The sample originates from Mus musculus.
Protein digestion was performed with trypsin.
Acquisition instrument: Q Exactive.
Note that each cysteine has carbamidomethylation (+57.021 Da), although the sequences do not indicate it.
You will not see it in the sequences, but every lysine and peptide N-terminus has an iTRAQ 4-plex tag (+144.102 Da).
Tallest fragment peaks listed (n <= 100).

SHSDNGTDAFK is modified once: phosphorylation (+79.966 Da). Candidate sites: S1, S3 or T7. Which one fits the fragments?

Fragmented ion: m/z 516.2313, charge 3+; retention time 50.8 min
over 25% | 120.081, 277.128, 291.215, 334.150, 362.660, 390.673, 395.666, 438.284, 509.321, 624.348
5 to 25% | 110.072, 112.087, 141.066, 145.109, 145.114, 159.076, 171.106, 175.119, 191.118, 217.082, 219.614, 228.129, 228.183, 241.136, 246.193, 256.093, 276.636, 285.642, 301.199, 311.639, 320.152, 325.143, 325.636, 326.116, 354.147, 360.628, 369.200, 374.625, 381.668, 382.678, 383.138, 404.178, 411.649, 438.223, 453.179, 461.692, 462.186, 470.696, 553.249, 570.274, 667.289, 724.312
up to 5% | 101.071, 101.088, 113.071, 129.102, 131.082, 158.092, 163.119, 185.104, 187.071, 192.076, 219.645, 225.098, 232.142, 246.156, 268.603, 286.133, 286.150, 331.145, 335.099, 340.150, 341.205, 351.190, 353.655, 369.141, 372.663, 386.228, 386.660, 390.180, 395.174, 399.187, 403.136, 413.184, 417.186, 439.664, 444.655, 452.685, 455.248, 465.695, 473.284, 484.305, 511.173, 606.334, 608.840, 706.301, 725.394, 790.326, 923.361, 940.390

S3 is the modified position, so the peptide reads SHS(+79.97)DNGTDAFK. ion(s): b(2)^2 at 185.104, b(1) at 232.142 and b(2) at 369.200 | fits: S3 | does not fit: S1. On the basis of b(4)^2 at 326.116, b(5)^2 at 383.138 and b(6)^2 at 411.649, the site that fits is S3, not T7.

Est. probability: 99%
Peaks accounted for:
- H immonium, 110.07
- F immonium, 120.08
- int. GT-28, 131.08
- int. GT-18, 141.07
- cleaved tag, 145.11
- int. GT, 159.08
- b(2)^2, 185.10
- int. DA, 187.07
- int. TD, 217.08
- b(3)-98^2, 219.61
- y(2)^2, 219.65
- b(1), 232.14
- b(3)^2, 268.60
- b(4)-98^2, 277.13
- y(1), 291.22
- b(4)^2, 326.12
- b(5)-98^2, 334.15
- a(2), 341.21
- b(2)-18, 351.19
- b(6)-98^2, 362.66
- b(2), 369.20
- b(5)-17^2, 374.63
- b(5)^2, 383.14
- b(6)-17^2, 403.14
- b(6)^2, 411.65
- b(7)-98^2, 413.18
- b(3)-98, 438.22
- y(2), 438.28
- b(8)-98^2, 470.70
- y(3), 509.32
- b(8)-17^2, 511.17
- b(4)-98, 553.25
- y(4)-18, 606.33
- y(4), 624.35
- b(5)-98, 667.29
- b(6)-98, 724.31
- y(5), 725.39
- b(8)-98, 940.39